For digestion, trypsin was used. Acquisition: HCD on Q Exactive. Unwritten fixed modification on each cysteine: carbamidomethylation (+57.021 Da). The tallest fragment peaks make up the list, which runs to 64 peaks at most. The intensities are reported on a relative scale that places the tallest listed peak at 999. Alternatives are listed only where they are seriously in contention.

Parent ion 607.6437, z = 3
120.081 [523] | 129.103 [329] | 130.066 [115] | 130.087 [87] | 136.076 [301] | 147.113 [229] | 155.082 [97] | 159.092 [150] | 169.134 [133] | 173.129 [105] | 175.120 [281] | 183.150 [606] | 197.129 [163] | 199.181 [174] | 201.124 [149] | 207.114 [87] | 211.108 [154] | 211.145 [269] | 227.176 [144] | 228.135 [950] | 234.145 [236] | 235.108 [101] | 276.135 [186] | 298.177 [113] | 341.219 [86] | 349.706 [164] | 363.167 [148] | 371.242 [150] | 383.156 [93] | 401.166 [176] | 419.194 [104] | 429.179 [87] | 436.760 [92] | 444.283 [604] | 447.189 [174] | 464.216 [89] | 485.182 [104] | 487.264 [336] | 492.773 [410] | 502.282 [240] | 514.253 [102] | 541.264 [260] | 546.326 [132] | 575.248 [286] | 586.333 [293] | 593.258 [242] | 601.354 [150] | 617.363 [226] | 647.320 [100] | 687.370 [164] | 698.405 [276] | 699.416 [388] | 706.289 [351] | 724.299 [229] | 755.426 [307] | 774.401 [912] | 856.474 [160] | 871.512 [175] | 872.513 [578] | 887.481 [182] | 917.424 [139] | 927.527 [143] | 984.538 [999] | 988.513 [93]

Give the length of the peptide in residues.
Residue count: 16.

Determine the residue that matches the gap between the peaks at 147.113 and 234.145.
That is a gap of 87.032, so it matches serine (S) (residue mass 87.032).

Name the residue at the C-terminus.
Lysine, written K.

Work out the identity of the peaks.
147.113 → y1 +K
234.145 → y2 +S
444.283 → y4 +PI
687.370 → y6 +NE
774.401 → y7 +S
887.481 → y8 +I
984.538 → y9 +P
492.773 → y9++
593.258 → b5
724.299 → b6 +M
129.103 → y1-H2O
130.087 → y1-NH3
447.189 → b4-H2O
575.248 → b5-H2O
706.289 → b6-H2O
298.177 → int(PIS)
363.167 → int(SFQ)
464.216 → int(TSFQ)
541.264 → int(PISNE)
120.081 → imm F

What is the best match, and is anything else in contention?
ETSFQMLPISNEPISK, probability 0.99

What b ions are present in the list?
b5 and b6.

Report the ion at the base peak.
m/z 984.538 = y9; the last 9 residues (PISNEPISK), charge 1+.

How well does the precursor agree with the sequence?
m/z calculated: 607.6415. Resulting error: +3.7 ppm.